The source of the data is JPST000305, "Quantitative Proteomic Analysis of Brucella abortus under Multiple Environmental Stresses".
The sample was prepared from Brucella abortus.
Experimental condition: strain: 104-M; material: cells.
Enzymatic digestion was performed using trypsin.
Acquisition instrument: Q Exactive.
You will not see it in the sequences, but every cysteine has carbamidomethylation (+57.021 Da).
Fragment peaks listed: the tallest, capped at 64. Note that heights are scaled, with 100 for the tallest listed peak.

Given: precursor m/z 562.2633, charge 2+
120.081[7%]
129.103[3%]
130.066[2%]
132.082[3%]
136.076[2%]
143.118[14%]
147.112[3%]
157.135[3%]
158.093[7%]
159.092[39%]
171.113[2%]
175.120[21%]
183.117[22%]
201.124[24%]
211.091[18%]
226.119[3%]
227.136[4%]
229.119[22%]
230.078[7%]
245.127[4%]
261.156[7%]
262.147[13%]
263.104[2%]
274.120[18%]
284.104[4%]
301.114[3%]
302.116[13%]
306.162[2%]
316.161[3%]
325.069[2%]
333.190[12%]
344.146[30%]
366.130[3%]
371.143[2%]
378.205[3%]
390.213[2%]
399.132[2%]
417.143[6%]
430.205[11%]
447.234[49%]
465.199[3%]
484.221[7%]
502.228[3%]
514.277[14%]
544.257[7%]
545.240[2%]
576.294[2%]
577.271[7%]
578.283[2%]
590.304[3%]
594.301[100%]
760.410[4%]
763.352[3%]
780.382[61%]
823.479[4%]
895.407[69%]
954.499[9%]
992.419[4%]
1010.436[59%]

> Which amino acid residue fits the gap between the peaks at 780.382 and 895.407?
The gap amounts to 115.025; the matching residue is aspartate (D) at residue mass 115.027.

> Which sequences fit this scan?
LDDWFNASR (prob. 99%)

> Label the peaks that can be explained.
- 120.081: imm. F
- 158.093: y1-NH3
- 159.092: imm. W
- 175.120: y1
- 201.124: a2
- 229.119: b2
- 245.127: y2-NH3
- 274.120: internal DW-CO
- 302.116: internal DW
- 316.161: y3-NH3
- 333.190: y3
- 344.146: b3
- 417.143: internal DDW
- 430.205: y4-NH3
- 447.234: y4
- 576.294: y5-H2O
- 577.271: y5-NH3
- 594.301: y5
- 763.352: y6-NH3
- 780.382: y6
- 895.407: y7
- 992.419: y8-H2O
- 1010.436: y8

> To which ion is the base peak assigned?
What appears at m/z 594.301 is y5, namely the last 5 residues (FNASR), charge 1+.

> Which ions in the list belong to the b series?
b2 and b3.

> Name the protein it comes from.
Erythritol kinase (eryA, Q2YIQ1), residues 344 to 352.

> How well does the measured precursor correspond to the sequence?
theoretical_mz=562.2620; error=+2.3 ppm.